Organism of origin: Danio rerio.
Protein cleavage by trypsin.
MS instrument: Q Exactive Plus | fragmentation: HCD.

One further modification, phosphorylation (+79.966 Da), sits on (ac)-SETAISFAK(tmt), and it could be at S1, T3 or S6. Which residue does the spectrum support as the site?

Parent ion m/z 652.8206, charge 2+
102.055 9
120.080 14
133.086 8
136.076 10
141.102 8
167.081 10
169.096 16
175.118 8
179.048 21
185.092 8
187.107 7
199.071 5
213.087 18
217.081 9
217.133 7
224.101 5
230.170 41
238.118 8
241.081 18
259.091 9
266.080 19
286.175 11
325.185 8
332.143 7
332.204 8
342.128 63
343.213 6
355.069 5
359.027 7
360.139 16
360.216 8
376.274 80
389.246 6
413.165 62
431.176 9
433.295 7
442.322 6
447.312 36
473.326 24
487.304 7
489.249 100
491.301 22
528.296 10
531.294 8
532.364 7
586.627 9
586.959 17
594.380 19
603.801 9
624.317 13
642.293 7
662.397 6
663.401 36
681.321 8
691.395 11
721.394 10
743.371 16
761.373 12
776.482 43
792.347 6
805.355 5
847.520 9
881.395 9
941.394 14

The peptide is (ac)-SETAIS(ph)FAK(tmt); the site is S6. The fragment evidence, b3 at 360.139, b4 at 431.176 and y4 at 761.373, agrees with S6 but not with T3. Take b2 at 259.091, b3 at 360.139 and y4 at 761.373: this evidence fits S6 and not S1.

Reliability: firm, 99%
Peak labels:
102.06: a1
120.08: F immonium
230.17: tag ion
241.08: b2-H2O
259.09: b2
286.18: TAI internal
332.14: a3
332.20: y4-H3PO4²⁺
342.13: b3-H2O
360.14: b3
376.27: y1
413.17: b4-H2O
431.18: b4
447.31: y2
594.38: y3
663.40: y4-H3PO4
743.37: y4-H2O
761.37: y4
776.48: y5-H3PO4
847.52: y6-H3PO4